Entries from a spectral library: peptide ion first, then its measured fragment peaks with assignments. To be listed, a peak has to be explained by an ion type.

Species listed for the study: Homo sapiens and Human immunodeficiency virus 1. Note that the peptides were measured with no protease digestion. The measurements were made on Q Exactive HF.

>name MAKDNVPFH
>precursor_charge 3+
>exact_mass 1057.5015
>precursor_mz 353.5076
(104.05, 50) imm. M
(110.07, 29) imm. H
(120.08, 18) imm. F
(156.08, 100) y1
(175.09, 4) a2
(285.13, 4) y2-H2O
(303.14, 16) y2
(382.19, 5) y3-H2O
(400.20, 62) y3
(543.22, 3) b5-NH3
(560.25, 9) b5
(728.33, 9) y6
(856.43, 4) y7
(927.47, 11) y8
$$$$
Estimated probability: 0.99

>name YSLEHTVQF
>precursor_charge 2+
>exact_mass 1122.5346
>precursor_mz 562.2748
(84.04, 18) imm. E-H2O
(86.10, 56) imm. L/I
(101.07, 25) imm. Q
(102.05, 4) imm. E
(110.07, 22) imm. H
(120.08, 85) imm. F
(136.08, 100) imm. Y
(166.09, 70) y1
(173.13, 6) SL-CO internal
(201.12, 5) SL internal
(223.11, 31) a2
(239.11, 4) HT internal
(251.10, 16) b2
(276.13, 28) y2-H2O
(277.12, 25) y2-NH3
(294.14, 7) y2
(346.18, 4) b3-H2O
(713.32, 12) b6-H2O
(731.34, 7) b6
(802.41, 19) a7
(812.39, 12) b7-H2O
(830.40, 11) b7
(856.42, 4) y7-NH3
$$$$
Estimated probability: 0.99